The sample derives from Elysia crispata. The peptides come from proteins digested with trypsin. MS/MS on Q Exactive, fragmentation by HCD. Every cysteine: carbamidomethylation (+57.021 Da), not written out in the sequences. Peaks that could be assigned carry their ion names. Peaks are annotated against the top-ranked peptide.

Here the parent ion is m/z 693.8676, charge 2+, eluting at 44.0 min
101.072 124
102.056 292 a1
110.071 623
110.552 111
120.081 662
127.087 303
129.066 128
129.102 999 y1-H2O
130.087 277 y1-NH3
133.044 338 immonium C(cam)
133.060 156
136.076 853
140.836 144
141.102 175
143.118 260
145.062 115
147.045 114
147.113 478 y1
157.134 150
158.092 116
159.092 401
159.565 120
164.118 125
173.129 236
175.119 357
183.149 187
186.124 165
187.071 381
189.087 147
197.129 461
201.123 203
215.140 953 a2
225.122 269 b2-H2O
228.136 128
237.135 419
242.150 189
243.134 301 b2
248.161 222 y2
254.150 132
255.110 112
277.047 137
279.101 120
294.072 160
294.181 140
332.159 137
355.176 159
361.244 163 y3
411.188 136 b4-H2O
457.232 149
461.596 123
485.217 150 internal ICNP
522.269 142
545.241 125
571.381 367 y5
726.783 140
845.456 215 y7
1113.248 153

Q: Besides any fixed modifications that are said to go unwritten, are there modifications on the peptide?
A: No modification to report.

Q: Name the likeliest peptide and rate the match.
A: EIEGICNPIITK, probability 0.99

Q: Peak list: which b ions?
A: b2.

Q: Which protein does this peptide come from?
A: Heat shock protein 70 (RRG08_009149, A0AAE1CSZ0), residues 598 to 609.

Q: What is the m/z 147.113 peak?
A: The ion observed at m/z 147.113 is y1. It represents the last residue (K), charge 1+.

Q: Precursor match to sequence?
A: Calculated m/z 693.8685 implies an error of -1.3 ppm.